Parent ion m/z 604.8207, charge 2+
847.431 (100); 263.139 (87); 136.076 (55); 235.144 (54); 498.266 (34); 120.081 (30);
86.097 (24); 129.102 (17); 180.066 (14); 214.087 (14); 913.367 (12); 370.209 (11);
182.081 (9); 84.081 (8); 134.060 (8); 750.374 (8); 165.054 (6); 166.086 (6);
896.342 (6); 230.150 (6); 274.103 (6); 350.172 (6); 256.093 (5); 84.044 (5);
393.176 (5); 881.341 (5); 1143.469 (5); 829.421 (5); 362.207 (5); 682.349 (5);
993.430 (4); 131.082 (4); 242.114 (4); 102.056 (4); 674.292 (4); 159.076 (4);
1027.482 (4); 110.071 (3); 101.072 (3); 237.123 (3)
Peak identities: y(9) (847.43), b(2) (263.14), Imm-Y (136.08), a(2) (235.14), b(5)-H2O (498.27), Imm-F (120.08), int. PGSK (370.21), Imm-K-NH3 (84.08), y(8) (750.37), y(1) (166.09), y(3) (350.17), y(9)-H2O (829.42), b(3) (362.21), int. PGS (242.11)
Candidate: VYVPGSKGAPSF
Est. probability: 90%
Could also be: none
Modifications: none | Elemental formula: C57H85N13O16 | Calculated monoisotopic mass: 1207.6237 Da | Matched intensity: 69% | Bonds covered: 5 of 11 | Source protein: Eukaryotic translation initiation factor 2A (EIF2A, Q9BY44) | Organism: Homo sapiens

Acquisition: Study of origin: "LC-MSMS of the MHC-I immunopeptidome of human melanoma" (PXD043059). The sample was prepared from Homo sapiens. Sample conditions: extract: MHC class I immunoprecipitated peptides. The samples were not digested with a protease. Spectra were acquired on orbitrap.